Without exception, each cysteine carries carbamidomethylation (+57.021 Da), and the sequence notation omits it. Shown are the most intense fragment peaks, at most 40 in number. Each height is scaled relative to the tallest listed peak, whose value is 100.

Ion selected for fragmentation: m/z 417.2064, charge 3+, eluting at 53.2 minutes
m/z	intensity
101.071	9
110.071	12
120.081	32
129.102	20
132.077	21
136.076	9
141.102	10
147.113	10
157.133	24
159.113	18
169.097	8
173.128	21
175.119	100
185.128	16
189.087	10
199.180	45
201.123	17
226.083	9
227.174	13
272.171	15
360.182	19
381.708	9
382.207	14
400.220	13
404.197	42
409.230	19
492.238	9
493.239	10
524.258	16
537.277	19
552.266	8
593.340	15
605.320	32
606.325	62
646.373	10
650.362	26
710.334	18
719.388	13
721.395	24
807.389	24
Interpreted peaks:
175.119: y1
272.171: y2
409.230: y3
524.258: y4
710.334: y5
807.389: y6
404.197: y6²⁺
226.083: b2-NH3
101.071: Q immonium
110.071: H immonium
Rank 1: NQSLPWDHPR
Posterior probability: 0.99
Close rivals: n/a
Modifications: none
Molecular formula: C55H80N18O16
Observed mass: 1248.597 Da
Order taken from the database: N1-L4

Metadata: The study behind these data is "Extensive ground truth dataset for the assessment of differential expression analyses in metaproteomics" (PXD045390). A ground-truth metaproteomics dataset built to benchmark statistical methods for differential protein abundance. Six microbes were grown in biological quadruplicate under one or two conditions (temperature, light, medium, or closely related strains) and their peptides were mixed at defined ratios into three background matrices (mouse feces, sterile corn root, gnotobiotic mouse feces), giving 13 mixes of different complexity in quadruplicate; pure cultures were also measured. Protease for the digest: trypsin. Setup: Orbitrap Exploris 480, HCD.